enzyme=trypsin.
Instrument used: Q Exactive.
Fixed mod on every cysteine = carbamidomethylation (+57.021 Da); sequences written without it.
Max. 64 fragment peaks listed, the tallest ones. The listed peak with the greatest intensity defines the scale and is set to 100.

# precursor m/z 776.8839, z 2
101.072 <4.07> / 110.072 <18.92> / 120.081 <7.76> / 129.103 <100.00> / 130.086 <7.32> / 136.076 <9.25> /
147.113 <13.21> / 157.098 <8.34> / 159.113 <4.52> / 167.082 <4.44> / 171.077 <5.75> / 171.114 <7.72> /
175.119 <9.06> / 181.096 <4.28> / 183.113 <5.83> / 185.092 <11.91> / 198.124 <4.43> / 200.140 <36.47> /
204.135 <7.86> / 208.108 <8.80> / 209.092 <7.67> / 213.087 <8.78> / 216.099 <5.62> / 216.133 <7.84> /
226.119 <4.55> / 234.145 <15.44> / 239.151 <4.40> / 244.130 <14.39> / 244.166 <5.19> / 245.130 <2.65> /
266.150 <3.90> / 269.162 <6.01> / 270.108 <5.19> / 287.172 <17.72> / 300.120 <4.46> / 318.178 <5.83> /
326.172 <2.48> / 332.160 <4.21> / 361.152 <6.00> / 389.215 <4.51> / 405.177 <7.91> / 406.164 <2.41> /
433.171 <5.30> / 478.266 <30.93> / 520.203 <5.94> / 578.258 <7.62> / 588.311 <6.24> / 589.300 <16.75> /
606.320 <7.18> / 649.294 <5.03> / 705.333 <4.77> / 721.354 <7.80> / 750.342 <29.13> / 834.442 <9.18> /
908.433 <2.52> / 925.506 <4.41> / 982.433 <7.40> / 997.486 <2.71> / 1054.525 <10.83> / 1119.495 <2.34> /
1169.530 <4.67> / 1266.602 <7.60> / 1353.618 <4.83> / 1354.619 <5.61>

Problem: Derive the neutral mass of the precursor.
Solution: Subtract 1.00728 from the m/z and multiply the result by 2: 1551.753 Da.

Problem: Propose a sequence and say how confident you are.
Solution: AKSPDGYIDQPFSK
Assignment confidence: very strong

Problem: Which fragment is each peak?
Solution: 101.072 (imm Q); 120.081 (imm F); 129.103 (y1-H2O); 130.086 (y1-NH3); 136.076 (imm Y); 147.113 (y1); 183.113 (b2-NH3); 200.140 (b2); 216.133 (y2-H2O); 234.145 (y2); 269.162 (b3-H2O); 270.108 (PDG internal); 287.172 (b3); 300.120 (SPD internal); 332.160 (PFS internal); 433.171 (PDGY internal); 478.266 (y4); 588.311 (y5-H2O); 589.300 (y5-NH3); 606.320 (y5); 721.354 (y6); 834.442 (y7); 1054.525 (y9); 1266.602 (y11); 1353.618 (y12); 1354.619 (y12 13C)

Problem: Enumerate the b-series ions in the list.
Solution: b2 and b3.

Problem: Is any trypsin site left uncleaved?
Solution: 1, namely after K2.